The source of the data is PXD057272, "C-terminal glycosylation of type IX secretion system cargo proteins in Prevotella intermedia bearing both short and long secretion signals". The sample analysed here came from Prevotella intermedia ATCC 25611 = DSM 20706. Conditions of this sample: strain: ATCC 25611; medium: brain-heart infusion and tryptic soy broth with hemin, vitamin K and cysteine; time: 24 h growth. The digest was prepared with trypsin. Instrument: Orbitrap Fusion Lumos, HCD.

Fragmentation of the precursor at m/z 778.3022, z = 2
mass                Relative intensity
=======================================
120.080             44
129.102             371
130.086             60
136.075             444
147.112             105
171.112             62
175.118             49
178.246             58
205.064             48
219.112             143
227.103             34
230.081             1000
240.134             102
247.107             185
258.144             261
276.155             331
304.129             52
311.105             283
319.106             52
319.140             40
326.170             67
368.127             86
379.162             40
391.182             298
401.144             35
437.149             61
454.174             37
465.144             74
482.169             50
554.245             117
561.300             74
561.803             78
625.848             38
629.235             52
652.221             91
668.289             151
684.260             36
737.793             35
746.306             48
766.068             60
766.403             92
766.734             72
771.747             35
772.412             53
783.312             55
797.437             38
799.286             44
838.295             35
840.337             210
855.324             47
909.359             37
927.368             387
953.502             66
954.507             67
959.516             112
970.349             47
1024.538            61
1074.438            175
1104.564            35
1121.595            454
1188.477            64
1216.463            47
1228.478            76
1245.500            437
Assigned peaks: 147.112 (y(1) +K); 276.155 (y(2) +E); 391.182 (y(3) +N[+0.9840]); 554.245 (y(4) +Y); 668.289 (y(5) +N); 783.312 (y(6) +D); 840.337 (y(7) +G); 927.368 (y(8) +S); 1074.438 (y(9) +F); 1188.477 (y(10) +N); 1245.500 (y(11) +G); 311.105 (b(2) +YM[+15.9949]); 368.127 (b(3) +G); 482.169 (b(4) +N); 629.235 (b(5) +F); 129.102 (y(1)-H2O); 130.086 (y(1)-NH3); 258.144 (y(2)-H2O); 909.359 (y(8)-H2O); 1228.478 (y(11)-NH3); 247.107 (b(2)-CH4SO); 304.129 (b(3)-CH4SO); 465.144 (b(4)-NH3); 454.174 (a(4)); 746.306 (parent-CH4SO 2+); 205.064 (int(M[+15.9949]G)); 319.106 (int(M[+15.9949]GN)); 319.140 (int(GNF)); 120.080 (F immonium); 136.075 (Y immonium)
Sequence: YM[+15.9949]GNFSGDNYN[+0.9840]EK
Estimated confidence: 99%
Other possibilities: none in contention
PTMs: oxidation on M2 and deamidation on N11 | Calculated monoisotopic mass: 1554.5933 Da | Explained intensity: 58% | Cleavages seen: 11 of 12